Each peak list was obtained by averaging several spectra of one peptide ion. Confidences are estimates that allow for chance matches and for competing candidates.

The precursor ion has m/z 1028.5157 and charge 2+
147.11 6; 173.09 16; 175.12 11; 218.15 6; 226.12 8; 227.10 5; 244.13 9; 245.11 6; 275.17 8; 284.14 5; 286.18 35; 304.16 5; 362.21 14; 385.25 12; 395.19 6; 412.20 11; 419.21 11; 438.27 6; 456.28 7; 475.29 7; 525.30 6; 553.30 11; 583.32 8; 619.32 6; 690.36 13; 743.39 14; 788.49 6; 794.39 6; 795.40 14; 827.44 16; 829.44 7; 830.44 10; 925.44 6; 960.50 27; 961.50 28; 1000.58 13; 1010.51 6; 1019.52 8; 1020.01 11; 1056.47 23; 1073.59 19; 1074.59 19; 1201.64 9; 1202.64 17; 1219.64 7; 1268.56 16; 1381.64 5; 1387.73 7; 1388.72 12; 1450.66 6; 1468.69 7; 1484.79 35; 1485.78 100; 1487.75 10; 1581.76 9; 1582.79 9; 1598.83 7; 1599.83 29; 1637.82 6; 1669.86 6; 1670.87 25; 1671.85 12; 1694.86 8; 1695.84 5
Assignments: 147.11 y1+ +K; 218.15 y2+ +A; 275.17 y3+ +G; 362.21 y4+ +S; 475.29 y5+ +L; 788.49 y8+ +LSL; 1000.58 y10+ +PD; 1637.82 y15+; 419.21 b3+ +RFD; 794.39 b6+ +FVE; 925.44 b7+ +M; 1056.47 b8+ +M; 1268.56 b10+ +PD; 1381.64 b11+ +L; 1468.69 b12+ +S; 1581.76 b13+ +L; 1694.86 b14+ +L; 1450.66 b12-H2O+; 1019.52 p-H2O++; 1020.01 p-NH3++; 1582.79 b13+ iso1; 1695.84 b14+ iso1
Call: RFDFVEMMPDLSLLSGAK
Confidence: high
Formula: C92H146N22O27S2
Theoretical neutral mass: 2055.0169 Da
Share of listed intensity explained: 24%
Backbone bonds with an ion: 12 of 17
Order taken from the database: R1-D3, F4-E6, P9-D10

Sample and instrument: The material is from Escherichia coli. Fragmentation method: HCD.